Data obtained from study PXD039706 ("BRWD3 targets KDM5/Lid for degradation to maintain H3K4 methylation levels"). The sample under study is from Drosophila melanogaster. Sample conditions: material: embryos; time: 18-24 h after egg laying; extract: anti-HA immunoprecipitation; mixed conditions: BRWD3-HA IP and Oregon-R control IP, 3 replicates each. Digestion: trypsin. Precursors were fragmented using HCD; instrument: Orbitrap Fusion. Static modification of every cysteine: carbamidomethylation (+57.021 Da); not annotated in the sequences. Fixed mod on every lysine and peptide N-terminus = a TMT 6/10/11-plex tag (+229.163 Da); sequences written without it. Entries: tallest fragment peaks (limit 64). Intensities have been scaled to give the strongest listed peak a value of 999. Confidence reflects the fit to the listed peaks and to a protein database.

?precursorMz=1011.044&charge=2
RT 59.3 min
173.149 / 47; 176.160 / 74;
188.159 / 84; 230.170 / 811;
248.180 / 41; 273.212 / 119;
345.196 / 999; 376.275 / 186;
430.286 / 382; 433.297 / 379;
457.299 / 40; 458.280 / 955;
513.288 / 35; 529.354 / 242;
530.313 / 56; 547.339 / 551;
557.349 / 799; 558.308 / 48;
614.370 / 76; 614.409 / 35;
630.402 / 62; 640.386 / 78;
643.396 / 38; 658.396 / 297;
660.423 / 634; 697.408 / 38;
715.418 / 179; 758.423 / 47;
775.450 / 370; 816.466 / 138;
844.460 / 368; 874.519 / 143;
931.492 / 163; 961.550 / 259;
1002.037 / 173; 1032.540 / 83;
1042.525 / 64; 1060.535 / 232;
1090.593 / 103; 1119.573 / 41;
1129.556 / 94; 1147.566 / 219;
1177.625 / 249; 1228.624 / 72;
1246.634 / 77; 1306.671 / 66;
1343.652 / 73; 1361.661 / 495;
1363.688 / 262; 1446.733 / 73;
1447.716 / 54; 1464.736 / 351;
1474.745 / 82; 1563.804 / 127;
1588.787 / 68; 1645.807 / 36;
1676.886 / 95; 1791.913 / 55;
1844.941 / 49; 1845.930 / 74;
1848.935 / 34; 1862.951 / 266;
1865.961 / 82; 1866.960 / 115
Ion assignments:
- 376.28: y1 +K
- 433.30: y2 +G
- 547.34: y3 +N
- 660.42: y4 +I
- 775.45: y5 +D
- 874.52: y6 +V
- 961.55: y7 +S
- 1090.59: y8 +E
- 1177.63: y9 +S
- 1306.67: y10 +E
- 1363.69: y11 +G
- 1464.74: y12 +T
- 1563.80: y13 +V
- 1676.89: y14 +L
- 345.20: b1 +D
- 458.28: b2 +L
- 557.35: b3 +V
- 658.40: b4 +T
- 715.42: b5 +G
- 844.46: b6 +E
- 931.49: b7 +S
- 1060.54: b8 +E
- 1147.57: b9 +S
- 1246.63: b10 +V
- 1361.66: b11 +D
- 1474.75: b12 +I
- 1588.79: b13 +N
- 1645.81: b14 +G
- 530.31: y3-NH3
- 643.40: y4-NH3
- 758.42: y5-NH3
- 1446.73: y12-H2O
- 1447.72: y12-NH3
- 640.39: b4-H2O
- 697.41: b5-H2O
- 1042.53: b8-H2O
- 1129.56: b9-H2O
- 1228.62: b10-H2O
- 1343.65: b11-H2O
- 430.29: a2
- 529.35: a3
- 630.40: a4
- 816.47: a6
- 1032.54: a8
- 1119.57: a9
- 1002.04: precursor-H2O^2+
- 230.17: intact tag
Proposed sequence: DLVTGESESVDINGK
Probability: 99%
Close rivals: nothing close
Explained intensity: 90%
Cleavages seen: 14 of 14
From protein: Fondue, isoform B (fon, Q9VIX7)
Residues: 539-553
Order taken from the database: none